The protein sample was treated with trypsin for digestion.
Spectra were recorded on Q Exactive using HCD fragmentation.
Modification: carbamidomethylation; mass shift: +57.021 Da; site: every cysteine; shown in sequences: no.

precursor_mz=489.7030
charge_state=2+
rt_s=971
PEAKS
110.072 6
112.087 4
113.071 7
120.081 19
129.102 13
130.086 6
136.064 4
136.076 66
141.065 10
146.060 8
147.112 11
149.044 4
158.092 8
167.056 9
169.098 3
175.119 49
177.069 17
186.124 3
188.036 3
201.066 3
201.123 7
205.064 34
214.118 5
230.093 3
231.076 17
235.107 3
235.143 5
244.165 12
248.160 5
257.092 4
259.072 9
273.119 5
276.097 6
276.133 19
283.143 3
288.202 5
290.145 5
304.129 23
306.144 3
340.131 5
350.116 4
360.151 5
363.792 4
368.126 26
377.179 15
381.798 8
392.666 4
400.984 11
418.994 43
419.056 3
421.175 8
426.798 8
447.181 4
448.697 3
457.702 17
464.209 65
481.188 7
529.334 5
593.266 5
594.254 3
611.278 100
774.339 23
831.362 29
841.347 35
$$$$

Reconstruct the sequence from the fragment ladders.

Precursor m/z = 489.7030, charge = 2+, neutral mass = 977.391 Da.

y series read C-terminus first; origin at water plus a proton (19.018):
y1 175.119: +156.101 = R
y2 290.145: +115.026 = D
y3 377.179: +87.034 = S
y4 464.209: +87.030 = S
y5 611.278: +147.069 = F
y6 774.339: +163.061 = Y
y7 831.362: +57.023 = G
MH+ minus the last y ion: 147.04 = M(+15.99)

Stepping through the b ions from the N-terminus, beginning from a proton (1.007):
b2 205.064: +204.057 = a gap that may be G + M(+15.99) (this step gives no order)
b3 368.126: +163.062 = Y

Sequence matched: M[Oxidation]GYFSSDR (theoretical mass 977.391 Da).

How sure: 0.99
Labelled peaks:
112.087,imm. R-NH3
120.081,imm. F
136.076,imm. Y
141.065,b2-CH4SO
158.092,y1-NH3
175.119,y1
177.069,a2
205.064,b2
235.107,int FS
273.119,y2-NH3
290.145,y2
304.129,b3-CH4SO
306.144,y5++
340.131,a3
350.116,b3-H2O
360.151,y3-NH3
368.126,b3
377.179,y3
447.181,y4-NH3
457.702,precursor-CH4SO++
464.209,y4
481.188,precursor-NH3++
593.266,y5-H2O
594.254,y5-NH3
611.278,y5
774.339,y6
831.362,y7